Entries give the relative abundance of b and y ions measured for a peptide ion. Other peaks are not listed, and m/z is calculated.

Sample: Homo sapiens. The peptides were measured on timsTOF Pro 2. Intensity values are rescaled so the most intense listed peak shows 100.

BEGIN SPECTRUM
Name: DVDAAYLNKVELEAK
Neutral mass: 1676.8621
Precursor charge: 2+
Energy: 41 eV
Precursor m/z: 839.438
peak, MZ, abundance, ion
1, 589.319, 100, y5
2, 401.167, 88, b4
3, 330.130, 81, b3
4, 635.267, 63, b6
5, 347.193, 53, y3
6, 688.388, 49, y6
7, 930.525, 44, y8
8, 1460.727, 41, b13
9, 1043.609, 31, y9
10, 472.204, 29, b5
11, 748.351, 26, b7
12, 1089.557, 24, b10
13, 816.483, 12, y7
14, 1206.673, 12, y10
15, 1277.710, 12, y11
16, 1463.774, 12, y13
END SPECTRUM

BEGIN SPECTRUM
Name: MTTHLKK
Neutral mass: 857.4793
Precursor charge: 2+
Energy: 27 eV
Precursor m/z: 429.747
peak, MZ, abundance, ion
1, 584.286, 100, b5
2, 275.208, 92, y2
3, 525.351, 68, y4
4, 626.398, 62, y5
5, 388.292, 53, y3
6, 727.446, 52, y6
7, 471.202, 33, b4
END SPECTRUM

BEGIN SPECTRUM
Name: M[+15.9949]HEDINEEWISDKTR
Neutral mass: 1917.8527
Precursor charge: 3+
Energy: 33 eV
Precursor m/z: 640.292
peak, MZ, abundance, ion
1, 453.246, 100, y7²⁺
2, 642.255, 96, b5
3, 1014.383, 93, b8
4, 606.321, 80, y5
5, 719.405, 60, y6
6, 905.484, 60, y7
7, 756.298, 40, b6
8, 360.206, 36, y6²⁺
9, 817.886, 31, y13²⁺
10, 517.767, 19, y8²⁺
11, 529.171, 16, b4
END SPECTRUM

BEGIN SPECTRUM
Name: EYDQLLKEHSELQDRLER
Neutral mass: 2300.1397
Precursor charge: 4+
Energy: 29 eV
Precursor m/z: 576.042
peak, MZ, abundance, ion
1, 641.829, 100, y10²⁺
2, 770.397, 91, y12²⁺
3, 529.783, 87, y8²⁺
4, 573.299, 78, y9²⁺
5, 536.199, 75, b4
6, 573.347, 70, y4
7, 1086.556, 39, y17²⁺
8, 706.350, 15, y11²⁺
END SPECTRUM

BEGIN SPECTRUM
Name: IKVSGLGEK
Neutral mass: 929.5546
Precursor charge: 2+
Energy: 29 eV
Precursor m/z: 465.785
peak, MZ, abundance, ion
1, 689.383, 100, y7
2, 590.314, 98, y6
3, 333.177, 47, y3
4, 503.282, 43, y5
5, 446.261, 29, y4
6, 428.287, 23, b4
7, 341.255, 21, b3
8, 817.478, 16, y8
9, 655.414, 13, b7
10, 276.155, 9, y2
11, 485.308, 7, b5
END SPECTRUM

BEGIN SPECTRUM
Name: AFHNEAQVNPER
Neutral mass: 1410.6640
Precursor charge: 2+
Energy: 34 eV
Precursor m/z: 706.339
peak, MZ, abundance, ion
1, 356.172, 100, b3
2, 614.326, 92, y5
3, 942.464, 63, y8
4, 401.214, 61, y3
5, 670.294, 59, b6
6, 742.384, 48, y6
7, 470.215, 44, b4
8, 813.421, 44, y7
9, 1237.560, 44, b11
10, 599.257, 41, b5
11, 1193.566, 37, y10
12, 798.353, 35, b7
13, 1056.507, 35, y9
14, 897.421, 13, b8
15, 515.257, 11, y4
END SPECTRUM

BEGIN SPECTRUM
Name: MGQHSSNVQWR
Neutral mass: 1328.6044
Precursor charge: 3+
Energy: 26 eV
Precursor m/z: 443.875
peak, MZ, abundance, ion
1, 489.257, 100, y3
2, 599.789, 58, y10²⁺
3, 789.400, 48, y6
4, 742.294, 43, b7
5, 507.249, 38, y8²⁺
6, 588.325, 36, y4
7, 1013.491, 35, y8
END SPECTRUM

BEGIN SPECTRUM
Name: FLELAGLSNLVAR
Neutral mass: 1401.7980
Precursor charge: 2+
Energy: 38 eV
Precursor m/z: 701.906
peak, MZ, abundance, ion
1, 261.160, 100, b2
2, 829.489, 96, y8
3, 659.383, 95, y6
4, 572.352, 93, y5
5, 246.156, 89, y2
6, 458.309, 75, y4
7, 390.202, 45, b3
8, 831.461, 45, b8
9, 772.468, 36, y7
10, 503.286, 21, b4
11, 1013.610, 21, y10
12, 345.224, 20, y3
13, 900.526, 20, y9
END SPECTRUM

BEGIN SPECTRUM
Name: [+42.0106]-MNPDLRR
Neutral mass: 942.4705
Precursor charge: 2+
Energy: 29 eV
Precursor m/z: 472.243
peak, MZ, abundance, ion
1, 444.304, 100, y3
2, 331.220, 72, y2
3, 656.384, 54, y5
4, 770.427, 49, y6
5, 559.331, 45, y4
6, 769.366, 44, b6
7, 385.154, 20, b3
END SPECTRUM

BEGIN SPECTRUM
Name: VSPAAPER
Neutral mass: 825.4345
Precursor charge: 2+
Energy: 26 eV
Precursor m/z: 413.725
peak, MZ, abundance, ion
1, 472.251, 100, y4
2, 543.289, 97, y5
3, 640.341, 77, y6
4, 401.214, 39, y3
5, 727.373, 14, y7
6, 304.162, 7, y2
END SPECTRUM

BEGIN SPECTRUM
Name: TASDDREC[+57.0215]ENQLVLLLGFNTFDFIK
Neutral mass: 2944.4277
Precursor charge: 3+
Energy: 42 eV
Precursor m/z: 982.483
peak, MZ, abundance, ion
1, 816.370, 100, b14²⁺
2, 653.752, 82, b11²⁺
3, 759.828, 81, b13²⁺
4, 884.451, 77, y7
5, 710.294, 74, b12²⁺
6, 1088.541, 69, y9
7, 1064.395, 62, b9
8, 1526.862, 49, y13
9, 1031.520, 48, y8
10, 1631.733, 45, b14
11, 770.408, 42, y6
12, 1088.521, 40, b19²⁺
13, 935.352, 33, b8
14, 1427.793, 21, y12
15, 1031.499, 14, b18²⁺
16, 1314.709, 14, y11
END SPECTRUM